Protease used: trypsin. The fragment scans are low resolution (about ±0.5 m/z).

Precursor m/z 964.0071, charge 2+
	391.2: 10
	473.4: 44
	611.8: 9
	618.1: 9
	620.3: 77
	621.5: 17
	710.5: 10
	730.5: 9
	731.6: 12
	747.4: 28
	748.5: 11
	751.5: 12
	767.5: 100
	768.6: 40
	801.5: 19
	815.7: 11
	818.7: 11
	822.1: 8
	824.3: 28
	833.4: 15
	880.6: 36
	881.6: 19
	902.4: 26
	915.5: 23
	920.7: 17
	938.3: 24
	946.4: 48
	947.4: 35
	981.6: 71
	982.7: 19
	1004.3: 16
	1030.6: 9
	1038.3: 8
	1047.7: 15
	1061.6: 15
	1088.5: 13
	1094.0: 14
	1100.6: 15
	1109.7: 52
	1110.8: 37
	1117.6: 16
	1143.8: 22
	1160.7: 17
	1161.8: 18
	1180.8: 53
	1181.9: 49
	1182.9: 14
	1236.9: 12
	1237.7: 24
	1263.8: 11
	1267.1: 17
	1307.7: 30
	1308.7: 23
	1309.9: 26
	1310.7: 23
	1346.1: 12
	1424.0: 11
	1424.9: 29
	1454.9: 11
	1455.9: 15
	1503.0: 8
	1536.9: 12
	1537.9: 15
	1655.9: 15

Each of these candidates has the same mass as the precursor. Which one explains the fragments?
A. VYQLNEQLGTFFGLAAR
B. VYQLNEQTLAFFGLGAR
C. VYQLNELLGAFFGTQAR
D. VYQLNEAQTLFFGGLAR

Candidate D, VYQLNEAQTLFFGGLAR. Looking at matched b and y ions, we get 9 for A, 15 for B, 10 for C and 20 for D.

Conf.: 99%
Peak identities:
- y5, 473.4
- y6, 620.3
- y7, 767.5
- y8, 880.6
- y9, 981.6
- y10, 1109.7
- y11, 1180.8
- y14, 1536.9
- b3, 391.2
- b6, 747.4
- b8, 946.4
- b9, 1047.7
- b10, 1160.7
- b11, 1307.7
- b12, 1454.9
- b6-17, 730.5
- b7-17, 801.5
- b9-17, 1030.6
- b6 iso1, 748.5
- y7 iso1, 768.6
- y8 iso1, 881.6
- b8 iso1, 947.4
- y9 iso1, 982.7
- y10 iso1, 1110.8
- y11 iso1, 1181.9
- b11 iso1, 1308.7